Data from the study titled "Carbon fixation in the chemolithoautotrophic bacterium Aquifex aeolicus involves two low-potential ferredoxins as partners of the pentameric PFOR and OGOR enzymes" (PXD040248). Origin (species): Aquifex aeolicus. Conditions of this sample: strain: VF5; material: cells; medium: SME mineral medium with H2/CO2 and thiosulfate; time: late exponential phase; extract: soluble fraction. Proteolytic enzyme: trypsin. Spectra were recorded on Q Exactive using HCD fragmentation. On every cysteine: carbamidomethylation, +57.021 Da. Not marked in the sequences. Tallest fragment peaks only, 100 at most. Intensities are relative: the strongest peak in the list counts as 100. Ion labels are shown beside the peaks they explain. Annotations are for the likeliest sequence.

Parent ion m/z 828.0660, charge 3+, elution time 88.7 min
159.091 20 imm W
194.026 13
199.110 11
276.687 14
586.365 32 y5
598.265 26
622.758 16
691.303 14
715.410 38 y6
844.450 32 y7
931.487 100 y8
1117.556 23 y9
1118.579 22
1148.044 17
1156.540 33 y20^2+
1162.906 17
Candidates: {"GIPEHKDEVGSDTWSEEGIIQR": "strong"}
Chemical formula: C106H164N30O39
Calculated mass: 2481.1772 Da
Bond coverage: 6 of 21
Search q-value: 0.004
From protein: Delta-aminolevulinic acid dehydratase (hemB, O67876)
Protein positions: 83-104
Organism: Aquifex aeolicus
Observed mass: 2481.176 Da
Order not shown by the fragments: G1-I2, P3-T13, G18-R22